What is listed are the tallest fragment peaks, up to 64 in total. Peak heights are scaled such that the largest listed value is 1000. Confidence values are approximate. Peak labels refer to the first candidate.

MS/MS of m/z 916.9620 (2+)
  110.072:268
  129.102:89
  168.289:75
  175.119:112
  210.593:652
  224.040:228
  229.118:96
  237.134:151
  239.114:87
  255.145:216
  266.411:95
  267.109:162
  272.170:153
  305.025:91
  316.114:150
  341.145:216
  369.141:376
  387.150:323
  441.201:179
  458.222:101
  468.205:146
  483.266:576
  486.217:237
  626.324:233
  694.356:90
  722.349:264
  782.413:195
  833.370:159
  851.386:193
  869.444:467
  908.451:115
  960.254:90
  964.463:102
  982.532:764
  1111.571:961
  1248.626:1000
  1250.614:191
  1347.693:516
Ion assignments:
1248.626	y11
1111.571	y10
982.532	y9
483.266	y4
1347.693	y12
869.444	y8
369.141	b4-H2O
387.150	b4
110.072	imm(H)
722.349	b7
486.217	b5
626.324	y5
255.145	y2-NH3
782.413	y7
851.386	b8
267.109	int. HE
833.370	b8-H2O
272.170	y2
237.134	int. VH
316.114	b3
468.205	b5-H2O
908.451	parent-NH3++
175.119	y1
964.463	b9
458.222	a5
239.114	int. HE-CO
Interpretation: EEGAVVHELSGVE[+14.0157]PNPR - 90%
Modified residues: methylation on E13
Precursor mass error: +1.6 ppm
Explained intensity: 79%
Backbone bonds with an ion: 12 of 16
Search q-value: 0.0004
Source protein: Probable NADH-dependent butanol dehydrogenase 2 (yugK, O05240)
Protein's organism: Bacillus subtilis
Neutral mass: 1831.909 Da
Residues whose order the peaks leave open: E1-G3, G11-V12, P14-N15

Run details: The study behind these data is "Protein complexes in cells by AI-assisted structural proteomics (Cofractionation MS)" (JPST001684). Source species: Bacillus subtilis subsp. subtilis str. 168. Sample details: strain: 168. Peptides were produced with trypsin as the protease. The data come from Q Exactive.